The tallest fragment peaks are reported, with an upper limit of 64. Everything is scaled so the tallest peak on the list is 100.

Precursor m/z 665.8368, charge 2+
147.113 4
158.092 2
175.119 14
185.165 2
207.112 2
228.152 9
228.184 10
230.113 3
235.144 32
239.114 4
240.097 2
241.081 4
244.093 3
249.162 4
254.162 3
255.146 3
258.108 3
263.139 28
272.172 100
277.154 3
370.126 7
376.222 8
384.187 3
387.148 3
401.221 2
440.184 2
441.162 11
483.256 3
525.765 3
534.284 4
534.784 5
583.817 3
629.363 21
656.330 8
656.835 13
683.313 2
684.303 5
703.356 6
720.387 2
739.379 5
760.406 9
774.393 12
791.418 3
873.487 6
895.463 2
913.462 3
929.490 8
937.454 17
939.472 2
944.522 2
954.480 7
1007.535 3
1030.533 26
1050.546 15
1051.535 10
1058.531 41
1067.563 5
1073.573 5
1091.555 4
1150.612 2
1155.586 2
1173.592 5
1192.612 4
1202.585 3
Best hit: QEEALMPSQAVK
ID confidence: confident, 99%
PTMs: none; Formula: C56H95N15O20S; Calculated mass: 1329.6599 Da; Precursor mass error: -0.6 ppm; Explained intensity: 18%; Protein match: EH domain-containing protein 1 (EHD1, F6U2W9); Residues: 416-427; Species: Equus caballus; Residues the ladder does not order: Q1-E2, P7-V11
Fragment annotation: y_1 147.113, a_2 230.113, b_2-H2O 240.097, b_2-NH3 241.081, b_2 258.108, b_3-NH3 370.126, b_3 387.148, b_4-H2O 440.184, b_4-NH3 441.162, y_6 629.363, precursor-H2O++ 656.835, b_6-H2O 684.303, y_7 760.406, y_8 873.487, y_9 944.522, y_10 1073.573
Likely also present: YVIYAYREPR (2+, m/z 665.35): y_1 175.119, b_2 263.139, y_2 272.172, b_3 376.222, y_6 791.418, b_7 929.490, y_7 954.480, b_8 1058.531, y_8 1067.563, b_9 1155.586

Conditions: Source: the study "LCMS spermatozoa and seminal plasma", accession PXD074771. The sample was taken from Equus caballus. Recorded for this sample: material: spermatozoa (semen pellet). Enzyme used for proteolysis: trypsin. Data were collected with HCD fragmentation on Q Exactive HF.